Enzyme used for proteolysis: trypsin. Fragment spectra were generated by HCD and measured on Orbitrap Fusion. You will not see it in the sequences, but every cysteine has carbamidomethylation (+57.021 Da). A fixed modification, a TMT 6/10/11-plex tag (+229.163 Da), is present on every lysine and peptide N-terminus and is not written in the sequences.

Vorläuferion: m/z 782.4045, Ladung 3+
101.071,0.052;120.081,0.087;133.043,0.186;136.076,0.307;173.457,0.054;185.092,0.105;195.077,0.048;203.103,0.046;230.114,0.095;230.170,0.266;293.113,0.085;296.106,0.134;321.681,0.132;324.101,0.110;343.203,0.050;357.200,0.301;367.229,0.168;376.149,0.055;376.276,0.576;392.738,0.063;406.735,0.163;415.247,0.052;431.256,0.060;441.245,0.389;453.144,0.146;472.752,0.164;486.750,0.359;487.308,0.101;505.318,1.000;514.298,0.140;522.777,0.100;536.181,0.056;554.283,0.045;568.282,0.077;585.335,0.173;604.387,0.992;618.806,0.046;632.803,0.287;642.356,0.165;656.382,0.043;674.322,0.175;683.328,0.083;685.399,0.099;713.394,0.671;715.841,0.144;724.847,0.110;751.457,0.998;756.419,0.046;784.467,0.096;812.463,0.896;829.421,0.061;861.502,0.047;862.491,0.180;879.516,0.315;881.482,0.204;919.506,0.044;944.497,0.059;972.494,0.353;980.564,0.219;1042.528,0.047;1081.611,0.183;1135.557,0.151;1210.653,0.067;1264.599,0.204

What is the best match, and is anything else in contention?
HFAGAVCYETTQFVEK
Assignment confidence: almost certain
Alternatives: nothing close

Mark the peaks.
ion	m/z
Imm-Q	101.071
Imm-F	120.081
Imm-C(cam)	133.043
Imm-Y	136.076
int(TT-H2O)	185.092
int(TT)	203.103
int(TQ)	230.114
intact tag	230.170
int(YE)	293.113
int(CY-CO)	296.106
b(4)++	321.681
int(CY)	324.101
b(5)++	357.200
b(1)	367.229
y(1)	376.276
b(6)++	406.735
y(5)-H2O++	431.256
int(CYE)	453.144
b(7)++	486.750
y(2)-H2O	487.308
y(2)	505.318
b(2)	514.298
b(8)++	568.282
b(3)	585.335
y(3)	604.387
b(9)++	632.803
b(4)	642.356
b(10)-H2O++	674.322
b(10)++	683.328
a(5)	685.399
b(5)	713.394
b(11)-H2O++	724.847
y(4)	751.457
a(6)	784.467
b(6)	812.463
y(5)-H2O	861.502
y(5)-NH3	862.491
y(5)	879.516
a(7)	944.497
b(7)	972.494
y(6)	980.564
y(7)	1081.611
b(8)	1135.557
y(8)	1210.653
b(9)	1264.599